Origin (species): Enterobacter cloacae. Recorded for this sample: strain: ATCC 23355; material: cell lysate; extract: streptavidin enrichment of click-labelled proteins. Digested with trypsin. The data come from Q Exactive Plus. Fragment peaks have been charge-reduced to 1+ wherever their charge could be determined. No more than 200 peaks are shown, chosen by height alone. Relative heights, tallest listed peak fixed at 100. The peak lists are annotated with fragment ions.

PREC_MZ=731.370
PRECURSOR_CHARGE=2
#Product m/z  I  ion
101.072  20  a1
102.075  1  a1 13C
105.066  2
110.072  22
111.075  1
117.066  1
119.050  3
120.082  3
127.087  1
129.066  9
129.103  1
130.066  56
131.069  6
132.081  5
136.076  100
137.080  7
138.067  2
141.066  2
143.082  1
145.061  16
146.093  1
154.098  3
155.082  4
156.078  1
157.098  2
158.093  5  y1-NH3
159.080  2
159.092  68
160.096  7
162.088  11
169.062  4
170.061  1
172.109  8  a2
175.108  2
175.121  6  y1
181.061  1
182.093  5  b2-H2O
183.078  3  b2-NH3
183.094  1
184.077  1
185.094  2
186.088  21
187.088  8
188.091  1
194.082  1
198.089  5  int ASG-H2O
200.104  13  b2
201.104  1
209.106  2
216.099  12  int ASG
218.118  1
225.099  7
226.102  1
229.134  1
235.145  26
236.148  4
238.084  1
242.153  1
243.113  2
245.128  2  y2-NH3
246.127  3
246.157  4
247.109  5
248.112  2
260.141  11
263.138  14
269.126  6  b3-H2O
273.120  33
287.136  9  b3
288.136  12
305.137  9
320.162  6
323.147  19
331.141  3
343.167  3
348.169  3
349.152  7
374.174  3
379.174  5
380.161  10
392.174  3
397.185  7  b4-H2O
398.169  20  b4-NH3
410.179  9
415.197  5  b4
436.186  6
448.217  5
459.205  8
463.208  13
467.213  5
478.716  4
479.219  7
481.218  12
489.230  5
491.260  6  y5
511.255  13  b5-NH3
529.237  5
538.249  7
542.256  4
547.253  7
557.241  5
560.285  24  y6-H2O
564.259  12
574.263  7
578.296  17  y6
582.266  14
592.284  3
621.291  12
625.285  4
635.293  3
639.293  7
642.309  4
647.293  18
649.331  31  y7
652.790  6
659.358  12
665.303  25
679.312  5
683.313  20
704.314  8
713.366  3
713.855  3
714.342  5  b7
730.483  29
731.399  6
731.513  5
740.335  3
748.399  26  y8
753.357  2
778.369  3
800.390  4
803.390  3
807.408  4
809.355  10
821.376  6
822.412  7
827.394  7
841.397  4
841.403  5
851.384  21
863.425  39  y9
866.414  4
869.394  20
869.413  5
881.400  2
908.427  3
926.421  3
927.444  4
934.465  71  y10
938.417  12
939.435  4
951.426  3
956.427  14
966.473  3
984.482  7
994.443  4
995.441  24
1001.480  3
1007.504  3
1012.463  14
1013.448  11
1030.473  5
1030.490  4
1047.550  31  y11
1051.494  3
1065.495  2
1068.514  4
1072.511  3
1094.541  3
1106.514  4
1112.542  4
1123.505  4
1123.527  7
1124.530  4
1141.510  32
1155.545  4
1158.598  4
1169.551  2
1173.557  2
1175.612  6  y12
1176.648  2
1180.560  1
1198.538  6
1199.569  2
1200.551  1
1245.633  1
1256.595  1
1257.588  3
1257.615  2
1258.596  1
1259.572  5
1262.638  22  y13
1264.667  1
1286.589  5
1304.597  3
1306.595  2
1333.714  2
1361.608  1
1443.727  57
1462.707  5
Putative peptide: QASQLADVASGTASR
Estimated confidence: 99%
Next best: none found
Modifications: none | Share of listed intensity explained: 24% | Bond coverage: 10 of 14 | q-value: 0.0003 | Species: Enterobacter cloacae | Measured neutral mass: 1460.725 Da